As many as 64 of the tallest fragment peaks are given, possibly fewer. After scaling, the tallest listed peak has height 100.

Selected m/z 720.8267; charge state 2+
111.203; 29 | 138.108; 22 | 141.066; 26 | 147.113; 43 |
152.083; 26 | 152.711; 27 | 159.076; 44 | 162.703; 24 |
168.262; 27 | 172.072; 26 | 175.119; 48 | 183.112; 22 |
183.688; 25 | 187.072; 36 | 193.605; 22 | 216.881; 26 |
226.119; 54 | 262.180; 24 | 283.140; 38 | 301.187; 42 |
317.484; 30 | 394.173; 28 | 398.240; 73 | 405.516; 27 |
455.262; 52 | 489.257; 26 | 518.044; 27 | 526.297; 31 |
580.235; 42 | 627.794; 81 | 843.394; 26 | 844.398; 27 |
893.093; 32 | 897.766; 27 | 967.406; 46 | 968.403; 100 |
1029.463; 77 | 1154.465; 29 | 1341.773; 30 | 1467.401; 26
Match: EGPQGEMGEAGPPGK (0.99)
Modifications: none
Elemental formula: C59H93N17O23S
Calculated mass: 1439.6351 Da
Precursor error: +2.6 ppm
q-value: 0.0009
Taxon: Brugia malayi
Stretches of unproven order: E1-G2, P3-Q4, G5-E6, M7-E9, P13-G14
Fragment matches: [(627.794, "y_13^2"), (1029.463, "y_11"), (398.240, "y_4"), (226.119, "internal AGP"), (455.262, "y_5"), (159.076, "a_2"), (147.113, "y_1"), (580.235, "b_6-H2O"), (301.187, "y_3"), (283.140, "internal GPQ"), (187.072, "b_2"), (526.297, "y_6"), (394.173, "b_4-H2O"), (844.398, "y_9 13C"), (843.394, "y_9")]

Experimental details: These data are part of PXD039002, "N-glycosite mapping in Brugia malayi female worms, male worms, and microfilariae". Species: Brugia malayi. Sample details: material: whole worms; time: adult male; treatment: PNGase F deglycosylation in 18O water; extract: total tryptic peptides (no enrichment). Protease: trypsin. Spectrometer: Q Exactive.